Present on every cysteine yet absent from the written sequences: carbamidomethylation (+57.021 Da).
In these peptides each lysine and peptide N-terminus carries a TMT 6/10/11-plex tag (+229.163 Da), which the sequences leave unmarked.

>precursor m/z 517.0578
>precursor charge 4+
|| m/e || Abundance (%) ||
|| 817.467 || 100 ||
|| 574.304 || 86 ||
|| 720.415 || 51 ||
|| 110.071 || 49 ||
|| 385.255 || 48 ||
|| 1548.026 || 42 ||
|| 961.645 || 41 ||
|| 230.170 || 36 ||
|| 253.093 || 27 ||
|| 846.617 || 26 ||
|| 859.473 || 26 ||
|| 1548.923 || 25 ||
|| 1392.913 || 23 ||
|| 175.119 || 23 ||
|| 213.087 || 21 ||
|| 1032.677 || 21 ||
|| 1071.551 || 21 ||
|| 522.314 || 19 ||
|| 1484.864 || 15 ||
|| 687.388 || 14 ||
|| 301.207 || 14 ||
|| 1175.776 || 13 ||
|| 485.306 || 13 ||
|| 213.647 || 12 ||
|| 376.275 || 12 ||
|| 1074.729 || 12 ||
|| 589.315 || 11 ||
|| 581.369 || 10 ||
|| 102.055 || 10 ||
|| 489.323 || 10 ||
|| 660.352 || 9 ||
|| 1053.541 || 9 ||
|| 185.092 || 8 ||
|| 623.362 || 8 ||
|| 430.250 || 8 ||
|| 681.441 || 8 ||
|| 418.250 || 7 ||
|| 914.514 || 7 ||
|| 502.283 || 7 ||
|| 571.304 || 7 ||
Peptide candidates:
1) ANSSATETIN(deam)KLK	0.99
Modifications: deamidation on N10; Precursor error: -0.7 ppm; Intensity explained: 33%; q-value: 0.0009; From protein: Desmoplakin (DSP, P15924); Location: 1517-1529; Taxon: Homo sapiens; Precursor neutral mass: 2064.202 Da; Order not fixed by the main ion series: N2-S3, T6-E7, K11-L12
Explained peaks:
102.06: immonium E
230.17: whole tag
301.21: b1
376.28: y1
502.28: b3
571.30: b4-H2O
589.32: b4
660.35: b5
817.47: y11-NH3 2+
846.62: y3
961.65: y4
1074.73: y5
1175.78: y6

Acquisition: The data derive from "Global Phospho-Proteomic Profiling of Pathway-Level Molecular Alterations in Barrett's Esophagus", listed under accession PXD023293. In terms of species, the sample is from Homo sapiens. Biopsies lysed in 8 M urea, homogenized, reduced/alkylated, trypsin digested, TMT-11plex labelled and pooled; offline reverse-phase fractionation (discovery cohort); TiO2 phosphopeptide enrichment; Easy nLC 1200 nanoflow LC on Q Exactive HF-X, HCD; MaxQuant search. Digestion protease: trypsin. The mass spectrometer was Q Exactive HF-X. Processing: isotope clusters collapsed and converted to charge 1; other peaks left as measured.